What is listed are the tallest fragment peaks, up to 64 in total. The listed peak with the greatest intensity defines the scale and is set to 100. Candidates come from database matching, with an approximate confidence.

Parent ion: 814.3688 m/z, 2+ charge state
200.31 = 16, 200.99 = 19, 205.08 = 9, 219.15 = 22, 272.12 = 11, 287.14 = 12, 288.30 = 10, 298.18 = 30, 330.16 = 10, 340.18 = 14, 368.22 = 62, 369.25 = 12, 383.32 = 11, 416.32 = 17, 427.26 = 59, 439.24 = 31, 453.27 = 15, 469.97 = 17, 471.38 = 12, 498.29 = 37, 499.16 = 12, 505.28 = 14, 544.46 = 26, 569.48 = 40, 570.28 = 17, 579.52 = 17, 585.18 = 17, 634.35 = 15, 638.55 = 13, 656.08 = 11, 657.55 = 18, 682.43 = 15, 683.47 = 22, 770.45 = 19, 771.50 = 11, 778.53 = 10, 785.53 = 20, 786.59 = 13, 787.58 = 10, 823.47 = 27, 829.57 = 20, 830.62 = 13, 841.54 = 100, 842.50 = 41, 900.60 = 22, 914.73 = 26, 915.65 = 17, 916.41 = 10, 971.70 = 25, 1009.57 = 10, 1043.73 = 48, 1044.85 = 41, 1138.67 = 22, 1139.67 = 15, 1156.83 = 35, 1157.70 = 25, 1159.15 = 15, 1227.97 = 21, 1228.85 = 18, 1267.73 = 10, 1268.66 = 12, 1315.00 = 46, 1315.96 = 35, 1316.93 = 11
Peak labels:
y2	219.15
b2	205.08
b3	368.22
b4	439.24
b6	683.47
b7	770.45
b8	841.54
b10	1009.57
b11	1138.67
b12	1267.73
b8-H2O	823.47
a3	340.18
b3 isotope	369.25
b7 isotope	771.50
b8 isotope	842.50
b11 isotope	1139.67
Best match: M[+15.9949]GYAPFSAPAEEAAIS
How sure: confident, 99%
Alternatives: -
Molecular formula: C72H106N16O25S | Precursor mass error: -0.3 ppm | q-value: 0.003 | Observed mass: 1626.723 Da | Peptide ends: one end was not made by the enzyme | Order not fixed by the main ion series: M1-G2, P5-F6, P9-A10, I15-S16

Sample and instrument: Organism of origin: Arabidopsis thaliana. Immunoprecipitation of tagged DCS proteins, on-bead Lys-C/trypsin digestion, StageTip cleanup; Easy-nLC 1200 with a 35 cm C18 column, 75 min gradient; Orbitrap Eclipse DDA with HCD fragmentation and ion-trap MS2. Recorded for this sample: genotype: DCS4 overexpression (Flag tag); treatment: immunoprecipitation bait DCS4 (Flag tag). The protease used was trypsin. Method used for fragmentation: HCD. Fragment m/z values are accurate only to about 0.5.